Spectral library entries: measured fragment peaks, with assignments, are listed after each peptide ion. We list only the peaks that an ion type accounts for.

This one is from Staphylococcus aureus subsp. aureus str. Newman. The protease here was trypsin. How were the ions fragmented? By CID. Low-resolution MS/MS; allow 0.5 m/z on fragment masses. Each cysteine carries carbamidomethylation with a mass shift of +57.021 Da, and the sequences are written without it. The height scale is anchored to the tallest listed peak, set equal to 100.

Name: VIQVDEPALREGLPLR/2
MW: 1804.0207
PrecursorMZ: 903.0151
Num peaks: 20
368.24 4 y3-NH3
385.22 4 y3
555.41 16 b5 or y5
561.50 65 y10²⁺ or b10²⁺
626.05 100 y11²⁺ or b11²⁺
683.53 3 y12²⁺
823.55 3 y7-NH3
853.71 5 y15²⁺
894.27 22 precursor-H2O²⁺
965.66 3 b9
1104.69 14 b10-NH3 or y10-NH3
1121.78 8 y10
1122.75 4 y10+i
1250.72 12 b11 or y11
1348.70 6 y12-NH3
1349.86 3 y12-NH3+i
1420.90 9 b13
1421.90 5 b13+i
1630.90 7 b15
1631.85 6 b15+i
Posterior probability: 99%

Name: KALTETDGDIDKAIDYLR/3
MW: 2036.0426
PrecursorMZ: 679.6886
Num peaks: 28
439.95 18 y7²⁺
451.30 45 y3
452.30 10 y3+i
497.50 9 y8²⁺
553.99 23 y9²⁺
566.29 19 y4
567.38 5 y4+i
640.01 43 y11²⁺
736.66 6 b14²⁺
748.16 18 y13²⁺
750.51 41 y6
751.46 16 y6+i
759.37 19 b7
794.21 43 b15²⁺
812.37 9 y14²⁺
853.98 4 y15-H2O²⁺
863.20 44 y15²⁺
878.63 7 y7
919.76 61 y16²⁺
931.46 25 b9
932.56 13 b9+i
955.28 100 y17²⁺
993.62 7 y8
994.64 4 y8+i
1044.67 12 b10
1045.68 5 b10+i
1159.59 16 b11
1160.64 7 b11+i
Posterior probability: 99%